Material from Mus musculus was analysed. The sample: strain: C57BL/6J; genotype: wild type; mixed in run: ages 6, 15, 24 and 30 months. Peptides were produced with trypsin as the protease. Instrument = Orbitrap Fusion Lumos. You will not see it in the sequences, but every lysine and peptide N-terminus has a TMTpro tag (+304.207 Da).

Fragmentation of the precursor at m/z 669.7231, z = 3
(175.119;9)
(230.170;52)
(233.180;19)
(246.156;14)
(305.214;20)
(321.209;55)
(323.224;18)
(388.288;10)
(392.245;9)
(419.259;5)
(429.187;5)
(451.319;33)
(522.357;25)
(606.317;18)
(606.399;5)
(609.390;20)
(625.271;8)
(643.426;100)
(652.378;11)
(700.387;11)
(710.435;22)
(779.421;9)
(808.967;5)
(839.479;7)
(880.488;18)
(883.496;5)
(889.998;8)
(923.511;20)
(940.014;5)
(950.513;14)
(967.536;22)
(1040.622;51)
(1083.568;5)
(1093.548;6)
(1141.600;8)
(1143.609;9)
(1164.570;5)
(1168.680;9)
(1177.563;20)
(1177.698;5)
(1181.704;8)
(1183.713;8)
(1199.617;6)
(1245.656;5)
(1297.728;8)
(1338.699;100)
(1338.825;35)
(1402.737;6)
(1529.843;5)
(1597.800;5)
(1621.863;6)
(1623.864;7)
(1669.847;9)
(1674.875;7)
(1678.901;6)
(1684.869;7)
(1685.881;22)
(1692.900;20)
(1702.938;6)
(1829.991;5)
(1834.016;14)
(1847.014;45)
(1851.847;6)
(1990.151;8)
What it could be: {"SKTDQETSAK": "99%"}
Modified residues: only the fixed ones | Mass error: +0.4 ppm | Matched intensity: 23% | Bonds covered: 7 of 9 | Protein match: Splicing regulator SDE2 (Sde2, Q8K1J5) | Position in protein: 197-206 | Species: Mus musculus | Precursor neutral mass: 2006.147 Da | Order taken from the database: K2-D4
Labelled peaks: [(305.214, "whole tag"), (392.245, "b1"), (451.319, "y1"), (522.357, "y2"), (609.390, "y3"), (710.435, "y4"), (839.479, "y5"), (950.513, "y6-NH3"), (967.536, "y6"), (1040.622, "b4"), (1168.680, "b5"), (1297.728, "b6")]